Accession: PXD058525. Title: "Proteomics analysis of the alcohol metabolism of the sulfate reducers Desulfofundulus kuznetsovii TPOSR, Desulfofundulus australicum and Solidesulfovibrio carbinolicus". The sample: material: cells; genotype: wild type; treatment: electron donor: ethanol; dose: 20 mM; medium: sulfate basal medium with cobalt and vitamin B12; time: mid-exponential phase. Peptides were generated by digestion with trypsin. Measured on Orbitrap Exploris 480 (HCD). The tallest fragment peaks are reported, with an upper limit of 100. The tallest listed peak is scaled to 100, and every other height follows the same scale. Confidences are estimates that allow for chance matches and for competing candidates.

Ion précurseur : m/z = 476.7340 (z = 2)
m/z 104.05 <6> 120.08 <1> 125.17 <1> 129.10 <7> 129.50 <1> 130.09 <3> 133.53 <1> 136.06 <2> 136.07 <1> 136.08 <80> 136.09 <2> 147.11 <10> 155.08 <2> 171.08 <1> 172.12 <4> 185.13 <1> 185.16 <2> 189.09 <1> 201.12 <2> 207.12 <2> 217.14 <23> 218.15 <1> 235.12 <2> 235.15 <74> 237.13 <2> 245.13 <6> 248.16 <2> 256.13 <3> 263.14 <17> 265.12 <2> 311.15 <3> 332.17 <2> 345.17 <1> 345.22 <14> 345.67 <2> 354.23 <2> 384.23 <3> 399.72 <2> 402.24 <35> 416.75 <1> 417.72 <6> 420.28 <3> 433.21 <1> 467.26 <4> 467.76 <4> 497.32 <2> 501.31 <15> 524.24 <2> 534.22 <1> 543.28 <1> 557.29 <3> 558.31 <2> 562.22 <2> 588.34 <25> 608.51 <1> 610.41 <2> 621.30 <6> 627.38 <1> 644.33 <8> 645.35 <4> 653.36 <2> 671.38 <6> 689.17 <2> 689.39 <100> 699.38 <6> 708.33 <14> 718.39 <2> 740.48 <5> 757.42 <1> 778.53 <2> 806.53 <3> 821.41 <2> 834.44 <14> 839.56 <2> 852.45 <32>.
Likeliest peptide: MLSPTM[Oxidation]EK
Estimated confidence: 90%
Modified residues: oxidation on M6; Elemental formula: C39H69N9O14S2; Monoisotopic mass: 951.4405 Da; Share of listed intensity explained: 15%; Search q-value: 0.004; Order not shown by the fragments: T5-E7
Ion assignments: {"104.05": "immonium M", "129.10": "y1-H2O", "130.09": "y1-NH3", "147.11": "y1", "217.14": "a2", "245.13": "b2", "311.15": "y5(2+)", "332.17": "b3", "345.67": "y6-H2O(2+)", "524.24": "y4", "621.30": "y5", "644.33": "y6-CH4SO", "708.33": "y6", "821.41": "y7"}
Likely interfering peptide: VYTSVGPTK, 2+, precursor 476.26. Ions: y2 248.16, b2 263.14, y3 345.22, y4 402.24, y5 501.31, y6 588.34, y7 689.39, y8 852.45